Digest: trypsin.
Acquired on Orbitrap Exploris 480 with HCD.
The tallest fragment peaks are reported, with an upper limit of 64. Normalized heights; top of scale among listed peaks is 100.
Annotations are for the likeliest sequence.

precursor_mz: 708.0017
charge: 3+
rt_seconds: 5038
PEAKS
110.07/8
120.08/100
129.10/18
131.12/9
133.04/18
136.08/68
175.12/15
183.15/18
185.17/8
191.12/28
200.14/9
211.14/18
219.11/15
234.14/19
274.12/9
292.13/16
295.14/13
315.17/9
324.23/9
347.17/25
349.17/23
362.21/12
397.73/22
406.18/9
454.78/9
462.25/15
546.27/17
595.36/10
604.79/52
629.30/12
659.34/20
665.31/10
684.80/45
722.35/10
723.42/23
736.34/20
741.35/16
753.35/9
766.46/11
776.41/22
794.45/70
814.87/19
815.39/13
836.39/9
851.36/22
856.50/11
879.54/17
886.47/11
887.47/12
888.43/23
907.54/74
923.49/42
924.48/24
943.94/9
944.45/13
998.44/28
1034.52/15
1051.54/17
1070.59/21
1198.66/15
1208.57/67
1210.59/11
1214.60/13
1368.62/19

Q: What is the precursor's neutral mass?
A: (m/z − 1.00728) × 3 = 2120.983 Da.

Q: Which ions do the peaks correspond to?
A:
Imm-F 120.08
Imm-C(cam) 133.04
y1 175.12
a2 191.12
b2 219.11
b3 347.17
y10^2+ 604.79
y5 665.31
y11^2+ 684.80
y6 736.34
y12^2+ 741.35
y13^2+ 814.87
y7 851.36
y14^2+ 888.43
y15-17^2+ 943.94
y15-17^2+ iso1 944.45
y8 998.44
y10 1208.57
y11 1368.62

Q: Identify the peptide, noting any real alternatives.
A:
1) FAQFFLC[+57.0215]PLFDASC[+57.0215]KDR | 0.99

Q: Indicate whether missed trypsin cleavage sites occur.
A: The missed-cleavage count is 1, with no cut after K15.